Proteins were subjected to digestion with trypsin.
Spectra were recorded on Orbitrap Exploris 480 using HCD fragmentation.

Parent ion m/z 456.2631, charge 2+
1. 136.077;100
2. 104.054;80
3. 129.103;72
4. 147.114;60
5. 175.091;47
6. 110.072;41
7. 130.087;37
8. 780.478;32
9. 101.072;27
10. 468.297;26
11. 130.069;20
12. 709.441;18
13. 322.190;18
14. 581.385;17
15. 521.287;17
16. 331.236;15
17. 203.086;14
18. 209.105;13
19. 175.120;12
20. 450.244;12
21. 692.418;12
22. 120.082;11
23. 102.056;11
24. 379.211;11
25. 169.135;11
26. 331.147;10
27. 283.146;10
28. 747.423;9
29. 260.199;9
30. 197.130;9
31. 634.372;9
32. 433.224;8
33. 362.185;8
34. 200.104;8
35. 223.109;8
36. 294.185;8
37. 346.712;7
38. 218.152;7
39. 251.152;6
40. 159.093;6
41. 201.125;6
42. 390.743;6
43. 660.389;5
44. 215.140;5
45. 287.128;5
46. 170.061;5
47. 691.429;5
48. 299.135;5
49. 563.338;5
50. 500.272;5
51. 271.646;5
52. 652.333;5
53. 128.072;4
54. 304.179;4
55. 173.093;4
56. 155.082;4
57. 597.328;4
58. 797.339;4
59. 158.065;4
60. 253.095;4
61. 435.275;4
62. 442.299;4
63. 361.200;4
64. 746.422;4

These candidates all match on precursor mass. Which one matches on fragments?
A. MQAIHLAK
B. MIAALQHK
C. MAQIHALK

Answer: C (MAQIHALK). How many b and y ions match? 8 for A, 3 for B and 11 for C.

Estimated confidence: high, 99%
Fragment annotation: 101.072 Imm-Q; 104.054 Imm-M; 110.072 Imm-H; 129.103 y1-H2O; 130.087 y1-NH3; 147.114 y1; 175.091 a2; 200.104 int AQ; 203.086 b2; 209.105 int HA; 251.152 int IH; 260.199 y2; 322.190 int IHA; 331.147 b3; 331.236 y3; 346.712 y6-NH3 2+; 379.211 int QIH; 390.743 y7 2+; 435.275 int IHAL; 468.297 y4; 581.385 y5; 652.333 b6; 692.418 y6-NH3; 709.441 y6; 780.478 y7